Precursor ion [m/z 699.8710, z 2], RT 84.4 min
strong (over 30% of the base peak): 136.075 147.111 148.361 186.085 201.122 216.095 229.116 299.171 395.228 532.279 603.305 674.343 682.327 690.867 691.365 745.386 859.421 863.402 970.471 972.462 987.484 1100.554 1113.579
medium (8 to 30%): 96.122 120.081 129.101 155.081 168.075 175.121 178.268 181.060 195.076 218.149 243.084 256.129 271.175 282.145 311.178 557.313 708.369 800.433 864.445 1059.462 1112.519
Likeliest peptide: QGLLQNAAANAEAK
How sure: 99%
Formula: C58H99N19O21 | Theoretical neutral mass: 1397.7263 Da | Explained intensity: 61% | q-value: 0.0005 | Measured neutral mass: 1397.727 Da | Residues the ladder does not order: Q1-G2, N10-E12
Assignments: y1 147.111, y2 218.149, y5 532.279, y6 603.305, y7 674.343, y8 745.386, y9 859.421, y10 987.484, y11 1100.554, b2 186.085, b3 299.171, y1-H2O 129.101, y2-NH3 201.122, y10-NH3 970.471, b2-H2O 168.075, b3-NH3 282.145, b4-NH3 395.228, b7-NH3 708.369, a3 271.175, precursor-H2O^2 690.867, precursor-NH3^2 691.365

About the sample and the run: Sample conditions: organism: Saccharomyces cerevisiae. The digesting enzyme was trypsin. The experiment used HCD for fragmentation.